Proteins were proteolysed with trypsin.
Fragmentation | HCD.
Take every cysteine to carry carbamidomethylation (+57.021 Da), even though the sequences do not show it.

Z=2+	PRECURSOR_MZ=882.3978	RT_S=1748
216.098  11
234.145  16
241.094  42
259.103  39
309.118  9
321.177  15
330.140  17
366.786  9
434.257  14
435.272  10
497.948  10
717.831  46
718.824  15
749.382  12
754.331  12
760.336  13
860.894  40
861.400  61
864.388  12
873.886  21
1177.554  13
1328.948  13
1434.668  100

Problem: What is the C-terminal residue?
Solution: K (lysine).

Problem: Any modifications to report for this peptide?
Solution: Yes, it is modified: carbamylation on the N-terminus.

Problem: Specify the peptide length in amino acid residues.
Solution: Number of residues: 16.

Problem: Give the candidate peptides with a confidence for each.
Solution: [+43.0058]-SQAPCANKDEADLSSK
Est. probability: 99%

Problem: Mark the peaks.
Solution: 234.145 [y(2)], 321.177 [y(3)], 434.257 [y(4)], 749.382 [y(7)], 864.388 [y(8)], 1177.554 [y(11)], 1434.668 [y(13)], 717.831 [y(13)++], 259.103 [b(2)], 330.140 [b(3)], 241.094 [b(2)-H2O], 873.886 [prec-NH3++]

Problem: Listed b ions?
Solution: b2 and b3.

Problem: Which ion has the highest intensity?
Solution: The ion observed at m/z 1434.668 is y(13). It represents the last 13 residues (PCANKDEADLSSK), charge 1+.

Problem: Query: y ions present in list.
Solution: y2, y3, y4, y7, y8, y11 and y13.